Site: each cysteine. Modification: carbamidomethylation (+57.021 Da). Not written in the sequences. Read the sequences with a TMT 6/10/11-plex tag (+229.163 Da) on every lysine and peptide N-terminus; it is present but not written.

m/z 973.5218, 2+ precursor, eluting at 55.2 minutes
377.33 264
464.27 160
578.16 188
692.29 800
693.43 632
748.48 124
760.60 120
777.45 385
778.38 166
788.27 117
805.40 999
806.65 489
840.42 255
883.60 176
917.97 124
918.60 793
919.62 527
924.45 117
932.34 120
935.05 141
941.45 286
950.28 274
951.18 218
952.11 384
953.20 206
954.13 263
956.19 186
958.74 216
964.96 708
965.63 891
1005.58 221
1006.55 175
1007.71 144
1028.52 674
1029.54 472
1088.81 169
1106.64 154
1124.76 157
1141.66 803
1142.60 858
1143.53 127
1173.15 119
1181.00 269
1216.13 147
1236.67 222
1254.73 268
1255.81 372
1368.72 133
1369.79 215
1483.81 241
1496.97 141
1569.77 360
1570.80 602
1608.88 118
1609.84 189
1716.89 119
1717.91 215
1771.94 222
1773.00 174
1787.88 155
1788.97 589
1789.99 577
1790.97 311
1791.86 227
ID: FSNNIISTFQNLYR (99%)
Calculated mass: 1945.0261 Da
Intensity explained: 47%
Bond coverage: 10 of 13
Neutral mass: 1945.029 Da
Interpreted peaks: b5 (805.40), y9 (1141.66), b4 (692.29), b6 (918.60), precursor-H2O^2 (964.96), y8 (1028.52), b6+i (919.62), y8+i (1029.54), a5 (777.45), y13 (1569.77), y7 (941.45), y10 (1254.73), b1 (377.33), y6 (840.42), b9-NH3 or y10-H2O (1236.67), b13 (1771.94), b7 (1005.58), b3 (578.16), b7+i (1006.55), b13+i (1773.00), b2 (464.27), b8 (1106.64), y11 (1368.72), b12 (1608.88), y7-NH3 (924.45), b5-NH3 (788.27)

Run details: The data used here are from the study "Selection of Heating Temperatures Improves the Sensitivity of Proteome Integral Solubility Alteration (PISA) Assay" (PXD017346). Sample species: Homo sapiens. Conditions of this sample: material: cell line lysate. Digestion enzyme: trypsin. Note that the data were acquired on Orbitrap Fusion with CID fragmentation. MS2 resolution: low (0.5 m/z tolerance).